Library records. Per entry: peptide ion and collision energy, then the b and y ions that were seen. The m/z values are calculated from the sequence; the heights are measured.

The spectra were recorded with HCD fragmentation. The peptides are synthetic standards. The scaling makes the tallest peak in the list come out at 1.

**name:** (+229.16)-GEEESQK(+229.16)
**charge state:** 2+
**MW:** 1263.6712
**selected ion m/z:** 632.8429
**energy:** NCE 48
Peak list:
287.192	0.630 b1
376.276	0.830 y1
416.234	0.950 b2
504.334	0.290 y2
545.277	1.000 b3
591.366	0.420 y3
674.319	0.810 b4
720.409	0.120 y4
761.352	0.340 b5
889.410	0.120 b6

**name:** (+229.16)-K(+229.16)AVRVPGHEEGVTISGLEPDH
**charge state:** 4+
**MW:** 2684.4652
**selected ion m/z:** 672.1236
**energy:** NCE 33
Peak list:
156.077	1.000 y1
271.104	0.094 y2
294.218	0.031 b1(2+)
368.156	0.740 y3
389.597	0.021 b7(3+)
435.284	0.083 b8(3+)
478.298	0.281 b9(3+)
497.199	0.062 y4
506.855	0.021 b5(2+)
521.312	0.333 b10(3+)
540.319	0.823 b11(3+)
573.342	0.396 b12(3+)
587.428	0.073 b1
607.025	0.323 b13(3+)
610.283	0.021 y5
644.719	0.062 b14(3+)
652.422	0.115 b8(2+)
667.305	0.156 y6
673.730	0.052 b15(3+)
692.737	0.073 b16(3+)
716.943	0.062 b9(2+)
730.432	0.052 b17(3+)
754.337	0.292 y7
773.446	0.042 b18(3+)
809.975	0.156 b11(2+)
859.509	0.146 b12(2+)
867.421	0.073 y8
910.033	0.094 b13(2+)
966.575	0.042 b14(2+)
968.468	0.083 y9
1010.091	0.021 b15(2+)
1038.602	0.073 b16(2+)
1124.558	0.021 y11

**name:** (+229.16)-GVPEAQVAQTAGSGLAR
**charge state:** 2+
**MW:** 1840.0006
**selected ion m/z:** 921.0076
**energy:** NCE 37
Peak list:
175.119	0.209 y1
246.156	0.022 y2
287.192	0.813 b1
386.260	1.000 b2
416.262	0.044 y4
483.313	0.011 b3
503.294	0.033 y5
560.315	0.088 y6
612.355	0.220 b4
631.352	0.088 y7
683.393	0.121 b5
728.381	0.033 y15(2+)
732.400	0.110 y8
811.451	0.264 b6
860.458	0.099 y9
910.520	0.154 b7
931.496	0.275 y10
981.557	0.121 b8
1030.564	0.154 y11
1109.615	0.055 b9
1158.623	0.110 y12
1210.663	0.033 b10
1229.660	0.231 y13
1281.700	0.022 b11
1338.721	0.011 b12
1358.702	0.066 y14
1425.754	0.011 b13
1455.755	0.967 y15
1554.823	0.044 y16

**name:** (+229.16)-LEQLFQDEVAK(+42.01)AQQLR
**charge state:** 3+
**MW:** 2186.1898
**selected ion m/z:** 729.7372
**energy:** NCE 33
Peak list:
175.119	0.200 y1
288.203	0.160 y2
343.254	0.050 b1
393.235	0.110 y6(2+)
416.262	0.200 y3
428.754	0.070 y7(2+)
472.297	0.090 b2
544.320	0.370 y4
600.355	0.410 b3
615.357	0.700 y5
713.440	1.000 b4
785.463	0.440 y6
856.500	0.980 y7
860.508	0.590 b5
955.568	0.260 y8
988.567	0.230 b6
1084.611	0.080 y9
1103.593	0.170 b7
1199.638	0.210 y10
1232.636	0.240 b8
1327.696	0.040 y11
1331.704	0.090 b9
1402.742	0.090 b10

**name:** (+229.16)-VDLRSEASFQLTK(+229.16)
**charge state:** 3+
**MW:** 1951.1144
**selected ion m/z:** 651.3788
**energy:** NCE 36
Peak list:
239.165	0.010 y2(2+)
329.239	0.060 b1
357.229	0.060 b4(2+)
376.276	0.350 y1
444.266	0.660 b2
465.266	0.130 b6(2+)
477.323	0.380 y2
500.785	0.050 b7(2+)
544.301	0.070 b8(2+)
557.350	0.030 b3
590.407	0.310 y3
617.835	0.060 b9(2+)
681.864	0.310 b10(2+)
698.393	0.020 y10(2+)
718.466	0.130 y4
738.406	0.110 b11(2+)
754.935	1.000 y11(2+)
788.930	0.070 b12(2+)
812.449	0.100 y12(2+)
865.534	0.090 y5
952.567	0.060 y6
1023.604	0.080 y7
1087.594	0.030 b8
1152.646	0.030 y8
1234.663	0.050 b9
1239.678	0.040 y9
1362.721	0.050 b10
1475.806	0.010 b11

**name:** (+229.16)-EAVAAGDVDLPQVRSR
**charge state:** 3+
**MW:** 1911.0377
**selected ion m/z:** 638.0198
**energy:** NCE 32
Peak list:
175.119	0.029 y1
359.213	0.029 b1
371.720	0.114 y6(2+)
428.262	1.000 y7(2+)
430.250	0.029 b2
529.318	0.086 b3
535.309	0.314 y9(2+)
600.355	0.114 b4
671.393	0.057 b5
742.432	0.086 y6
777.423	0.029 y15(2+)
843.441	0.257 b7
1057.536	0.286 b9

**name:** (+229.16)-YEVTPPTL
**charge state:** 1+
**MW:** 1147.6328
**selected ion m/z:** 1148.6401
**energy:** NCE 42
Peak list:
233.150	0.090 y2
330.202	0.160 y3
393.234	0.390 b1
427.255	0.130 y4
522.276	1.000 b2
621.345	0.140 b3
722.392	0.020 b4

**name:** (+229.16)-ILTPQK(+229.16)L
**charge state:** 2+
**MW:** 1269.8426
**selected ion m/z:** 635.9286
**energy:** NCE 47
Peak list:
132.102	0.010 y1
343.254	1.000 b1
456.338	0.550 b2
489.360	0.320 y2
557.386	0.360 b3
617.418	0.120 y3
714.471	0.560 y4
782.497	0.030 b5
815.519	0.080 y5
928.603	0.040 y6

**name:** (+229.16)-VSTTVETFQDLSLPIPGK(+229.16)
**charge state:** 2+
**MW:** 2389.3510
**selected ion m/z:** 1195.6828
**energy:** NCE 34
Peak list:
329.239	0.080 b1
376.276	0.080 y1
416.271	0.040 b2
433.297	0.020 y2
517.318	0.040 b3
530.350	1.000 y3
618.366	0.080 b4
643.434	0.020 y4
717.434	0.090 b5
740.487	0.330 y5
846.477	0.120 b6
853.571	0.050 y6
940.603	0.050 y7
947.525	0.080 b7
1053.687	0.060 y8
1094.593	0.040 b8
1168.714	0.020 y9
1222.652	0.040 b9
1296.772	0.010 y10
1337.679	0.100 b10
1443.841	0.010 y11
1450.763	0.040 b11
1537.795	0.050 b12
1544.889	0.010 y12
1650.879	0.040 b13
1861.016	0.020 b15

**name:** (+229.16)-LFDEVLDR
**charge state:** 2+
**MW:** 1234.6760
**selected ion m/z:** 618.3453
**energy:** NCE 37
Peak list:
175.119	1.000 y1
290.146	0.050 y2
343.254	0.350 b1
403.230	0.030 y3
490.323	0.110 b2
502.298	0.160 y4
605.350	0.440 b3
631.341	0.420 y5
734.392	0.470 b4
746.368	0.070 y6
833.461	0.340 b5
893.436	0.210 y7
946.545	0.100 b6
1061.572	0.370 b7

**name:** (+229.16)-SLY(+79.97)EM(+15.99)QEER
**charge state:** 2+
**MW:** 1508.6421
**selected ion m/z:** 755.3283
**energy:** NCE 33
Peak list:
175.119	0.880 y1
304.162	1.000 y2
317.202	0.380 b1
430.286	0.210 b2
433.204	0.190 y3
561.263	0.160 y4
673.316	0.200 b3
708.298	0.170 y5
802.359	0.390 b4
837.341	0.040 y6
949.394	0.090 b5
1077.453	0.080 b6
1080.370	0.030 y7
1193.454	0.080 y8
1206.495	0.180 b7
1335.538	0.150 b8

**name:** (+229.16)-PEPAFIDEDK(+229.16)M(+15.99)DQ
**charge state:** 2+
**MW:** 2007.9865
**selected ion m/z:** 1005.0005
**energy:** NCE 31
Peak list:
456.266	1.000 b2
553.318	0.030 b3
624.355	0.120 b4
766.397	0.170 y4
771.424	0.120 b5
800.935	0.120 b10(2+)
874.453	0.060 b11(2+)
881.424	0.050 y5
884.508	0.110 b6
931.966	0.240 b12(2+)
999.535	0.320 b7
1010.466	0.100 y6
1128.578	0.110 b8
1243.604	0.210 b9
1553.735	0.090 y11